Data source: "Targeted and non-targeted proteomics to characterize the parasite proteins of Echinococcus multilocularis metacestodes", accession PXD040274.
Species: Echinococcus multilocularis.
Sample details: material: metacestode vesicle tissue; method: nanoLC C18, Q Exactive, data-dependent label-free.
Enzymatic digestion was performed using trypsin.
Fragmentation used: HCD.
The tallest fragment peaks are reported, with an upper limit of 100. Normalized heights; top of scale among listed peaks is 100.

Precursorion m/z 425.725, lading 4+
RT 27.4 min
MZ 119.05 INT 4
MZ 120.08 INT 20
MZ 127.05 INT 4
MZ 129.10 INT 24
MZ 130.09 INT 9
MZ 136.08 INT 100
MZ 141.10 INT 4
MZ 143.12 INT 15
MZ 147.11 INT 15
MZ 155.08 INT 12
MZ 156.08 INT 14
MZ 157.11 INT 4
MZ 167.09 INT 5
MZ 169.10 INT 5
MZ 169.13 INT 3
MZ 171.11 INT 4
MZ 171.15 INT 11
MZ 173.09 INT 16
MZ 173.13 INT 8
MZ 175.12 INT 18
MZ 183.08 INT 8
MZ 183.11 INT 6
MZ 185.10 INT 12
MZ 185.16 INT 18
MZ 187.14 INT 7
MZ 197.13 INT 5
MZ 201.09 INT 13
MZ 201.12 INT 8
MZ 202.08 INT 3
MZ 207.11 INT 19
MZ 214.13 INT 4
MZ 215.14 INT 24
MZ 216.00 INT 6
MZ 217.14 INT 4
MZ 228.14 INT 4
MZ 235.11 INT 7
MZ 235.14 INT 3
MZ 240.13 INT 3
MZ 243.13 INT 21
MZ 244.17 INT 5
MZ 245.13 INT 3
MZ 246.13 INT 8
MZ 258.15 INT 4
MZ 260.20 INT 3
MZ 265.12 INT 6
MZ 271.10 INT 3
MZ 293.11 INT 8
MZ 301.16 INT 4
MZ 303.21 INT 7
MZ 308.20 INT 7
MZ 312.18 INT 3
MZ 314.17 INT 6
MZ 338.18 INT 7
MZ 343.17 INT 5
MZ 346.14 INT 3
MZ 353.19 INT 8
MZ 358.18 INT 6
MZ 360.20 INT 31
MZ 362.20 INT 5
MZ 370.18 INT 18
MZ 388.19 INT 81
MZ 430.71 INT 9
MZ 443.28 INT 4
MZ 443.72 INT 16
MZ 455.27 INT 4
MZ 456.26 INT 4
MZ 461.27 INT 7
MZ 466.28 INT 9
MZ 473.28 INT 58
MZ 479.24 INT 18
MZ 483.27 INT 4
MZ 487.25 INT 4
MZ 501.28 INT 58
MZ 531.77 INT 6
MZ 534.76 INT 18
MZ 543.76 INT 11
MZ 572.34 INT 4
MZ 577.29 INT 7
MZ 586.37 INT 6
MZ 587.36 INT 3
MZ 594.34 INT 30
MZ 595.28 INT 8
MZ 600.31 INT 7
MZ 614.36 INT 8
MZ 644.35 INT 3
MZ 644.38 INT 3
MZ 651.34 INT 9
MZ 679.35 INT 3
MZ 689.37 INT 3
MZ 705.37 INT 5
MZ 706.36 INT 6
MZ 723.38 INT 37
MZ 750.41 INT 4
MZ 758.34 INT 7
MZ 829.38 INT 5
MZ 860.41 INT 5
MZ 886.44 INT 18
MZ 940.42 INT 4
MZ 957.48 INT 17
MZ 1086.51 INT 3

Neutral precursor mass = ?
The m/z less the proton mass (1.00728), all multiplied by 4, is 1698.871 Da.

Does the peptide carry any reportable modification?
Nope.

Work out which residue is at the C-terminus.
Residue: lysine (K).

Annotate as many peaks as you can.
129.10 y1-18, 130.09 y1-17, 136.08 Y immonium, 147.11 y1, 173.09 int(EA-28), 173.13 int(SI-28), 183.08 int(EA-18), 183.11 int(SI-18), 201.09 int(EA), 201.12 int(SI), 207.11 int(AY-28), 214.13 b2, 215.14 int(LE-28), 235.11 int(AY), 243.13 int(LE), 265.12 int(YE-28), 293.11 int(YE), 301.16 b3, 303.21 y2, 314.17 int(LEA), 353.19 y5-18^2, 360.20 a4, 370.18 b4-18, 388.19 b4, 443.72 y6^2, 466.28 y3, 473.28 a5, 479.24 y7^2, 483.27 b5-18, 501.28 b5, 534.76 y8-18^2, 543.76 y8^2, 586.37 a6, 594.34 y4, 600.31 y9^2, 614.36 b6, 705.37 y5-18, 706.36 y5-17, 723.38 y5, 886.44 y6, 957.48 y7, 1086.51 y8

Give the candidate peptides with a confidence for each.
RGSSILEAYEQYRK (prob. 99%)

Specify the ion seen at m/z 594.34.
m/z 594.34 is identified as y4, representing the last 4 residues (QYRK), charge 1+.

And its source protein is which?
dihydropyrimidinase (EmuJ_000953400, A0A068YBB3), residues 119 to 132.